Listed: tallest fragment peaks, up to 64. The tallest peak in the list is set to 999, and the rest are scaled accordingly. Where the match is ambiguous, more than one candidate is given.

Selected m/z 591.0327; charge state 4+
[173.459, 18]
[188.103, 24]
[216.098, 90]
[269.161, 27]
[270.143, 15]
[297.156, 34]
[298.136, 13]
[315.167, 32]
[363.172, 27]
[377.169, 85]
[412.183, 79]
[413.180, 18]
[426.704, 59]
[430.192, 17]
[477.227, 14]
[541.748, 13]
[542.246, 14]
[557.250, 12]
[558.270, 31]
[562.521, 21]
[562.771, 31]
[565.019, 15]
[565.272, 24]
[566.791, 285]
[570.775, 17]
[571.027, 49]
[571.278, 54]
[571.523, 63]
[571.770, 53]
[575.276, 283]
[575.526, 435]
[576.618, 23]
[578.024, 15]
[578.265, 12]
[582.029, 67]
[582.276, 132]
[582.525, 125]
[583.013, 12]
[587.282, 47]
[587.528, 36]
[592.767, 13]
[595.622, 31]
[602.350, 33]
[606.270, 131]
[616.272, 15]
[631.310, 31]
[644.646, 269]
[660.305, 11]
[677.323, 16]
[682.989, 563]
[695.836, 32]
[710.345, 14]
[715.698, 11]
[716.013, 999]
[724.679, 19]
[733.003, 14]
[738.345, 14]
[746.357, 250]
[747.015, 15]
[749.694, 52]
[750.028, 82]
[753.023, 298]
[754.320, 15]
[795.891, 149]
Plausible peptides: {"NTVDFGHVTEEWRDLQSAEK": "99%"}
PTMs: none | Formula: C102H153N29O36 | Error: -0.7 ppm | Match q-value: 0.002 | Precursor neutral mass: 2360.102 Da
Matched peaks: 716.013 (y18+++); 682.989 (y17+++); 566.791 (y9++); 644.646 (y16+++); 746.357 (y12++); 795.891 (y13++); 606.270 (b11-H2O++); 216.098 (b2); 377.169 (b7-H2O++); 750.028 (y19+++ M+1); 412.183 (b4-H2O); 426.704 (b8-H2O++); 749.694 (y19+++); 297.156 (b3-H2O); 315.167 (b3); 695.836 (y11++); 562.771 (y19++++ M+1); 631.310 (y10++); 595.622 (y15+++); 188.103 (a2); 576.618 (y14+++); 562.521 (y19++++); 430.192 (b4); 754.320 (b7-NH3); 616.272 (b6-H2O); 477.227 (b9-H2O++); 542.246 (b10-NH3++); 541.748 (b10-H2O++); 298.136 (b3-NH3)

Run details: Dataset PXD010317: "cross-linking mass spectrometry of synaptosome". Species of origin: Mus musculus. Sample details: run type: fraction series; strain: C57BL/6; material: hippocampus; extract: synaptosome fraction; treatment: DSSO cross-linking; fraction: SCX fraction 18. Proteolysis was carried out with trypsin. Instrument: LTQ Orbitrap Elite, CID.